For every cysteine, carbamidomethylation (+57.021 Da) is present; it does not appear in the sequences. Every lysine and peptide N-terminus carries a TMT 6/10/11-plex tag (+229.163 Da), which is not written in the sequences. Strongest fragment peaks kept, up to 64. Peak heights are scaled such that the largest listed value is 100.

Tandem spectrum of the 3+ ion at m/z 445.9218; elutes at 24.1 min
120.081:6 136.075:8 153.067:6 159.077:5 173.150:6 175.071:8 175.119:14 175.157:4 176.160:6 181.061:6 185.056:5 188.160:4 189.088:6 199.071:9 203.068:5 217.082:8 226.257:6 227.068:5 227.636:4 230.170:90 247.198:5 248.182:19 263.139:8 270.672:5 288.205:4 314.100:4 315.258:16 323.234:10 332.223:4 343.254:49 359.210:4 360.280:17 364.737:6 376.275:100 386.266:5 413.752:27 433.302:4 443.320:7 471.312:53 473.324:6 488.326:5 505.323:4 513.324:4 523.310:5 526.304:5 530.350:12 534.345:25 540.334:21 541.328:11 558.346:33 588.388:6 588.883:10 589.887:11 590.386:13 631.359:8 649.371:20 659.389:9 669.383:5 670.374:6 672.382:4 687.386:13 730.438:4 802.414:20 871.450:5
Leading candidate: LQSEDSAK, firm
Precursor mass error: -0.9 ppm
Intensity explained: 64%
Bonds covered: 6 of 7
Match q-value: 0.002
From protein: Tyrosine-protein kinase BAZ1B (BAZ1B, Q9UIG0)
Peak identities:
| m/z | ion |
|---|---|
| 376.28 | y1 |
| 534.35 | y3 |
| 649.37 | y4 |
| 343.25 | b1 |
| 471.31 | b2 |
| 558.35 | b3 |
| 687.39 | b4 |
| 802.41 | b5 |
| 631.36 | y4-H2O |
| 540.33 | b3-H2O |
| 669.38 | b4-H2O |
| 315.26 | a1 |
| 443.32 | a2 |
| 530.35 | a3 |
| 659.39 | a4 |
| 159.08 | internal SA |
| 175.07 | internal DS-CO |
| 185.06 | internal DS-H2O |
| 189.09 | internal SE-CO |
| 199.07 | internal SE-H2O |
| 203.07 | internal DS |
| 217.08 | internal SE |
| 230.17 | whole tag |

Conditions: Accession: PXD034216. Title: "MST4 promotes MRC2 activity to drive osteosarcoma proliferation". organism=Homo sapiens. Conditions of this sample: strain: SaOS-2; material: osteosarcoma cells; tmt mix: MST4 overexpression and empty vector control, three replicates each. Enzyme: trypsin. Spectra from Orbitrap Fusion, fragmentation method HCD.